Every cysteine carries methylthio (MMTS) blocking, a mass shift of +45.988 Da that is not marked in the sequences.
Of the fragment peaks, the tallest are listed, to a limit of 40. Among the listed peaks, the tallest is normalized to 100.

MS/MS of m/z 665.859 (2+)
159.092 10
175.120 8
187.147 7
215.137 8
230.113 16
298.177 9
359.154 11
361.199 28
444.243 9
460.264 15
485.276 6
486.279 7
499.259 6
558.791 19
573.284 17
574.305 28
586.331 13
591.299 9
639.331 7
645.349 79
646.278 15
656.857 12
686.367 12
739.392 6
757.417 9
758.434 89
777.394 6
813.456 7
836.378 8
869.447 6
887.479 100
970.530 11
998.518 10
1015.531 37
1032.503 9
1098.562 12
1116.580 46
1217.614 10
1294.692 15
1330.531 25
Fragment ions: 159.092 imm W | 175.120 y1 | 187.147 a2 | 215.137 b2 | 230.113 internal TQ | 298.177 b3-H2O | 359.154 internal TQE | 361.199 y2 | 444.243 b4 | 460.264 y3 | 499.259 y8-H2O++ | 558.791 y9++ | 573.284 b5 | 574.305 y4 | 645.349 y5 | 656.857 p-H2O++ | 686.367 b6 | 739.392 b7-H2O | 757.417 b7 | 758.434 y6 | 869.447 y7-H2O | 887.479 y7 | 970.530 b9 | 998.518 y8-NH3 | 1015.531 y8 | 1098.562 y9-H2O | 1116.580 y9 | 1217.614 y10
First choice: LTTQEIANVWR (prob. 99%)
PTMs: none
Chemical formula: C59H95N17O18
Share of listed intensity explained: 83%
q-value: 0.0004
Neutral mass: 1329.703 Da

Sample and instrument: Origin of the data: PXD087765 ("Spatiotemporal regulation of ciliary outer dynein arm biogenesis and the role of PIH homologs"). Sampled organism(s): Trypanosoma brucei. The sample: genotype: PIH1D1 RNAi knockdown. Digestion: trypsin. Analysis was carried out on TripleTOF 5600.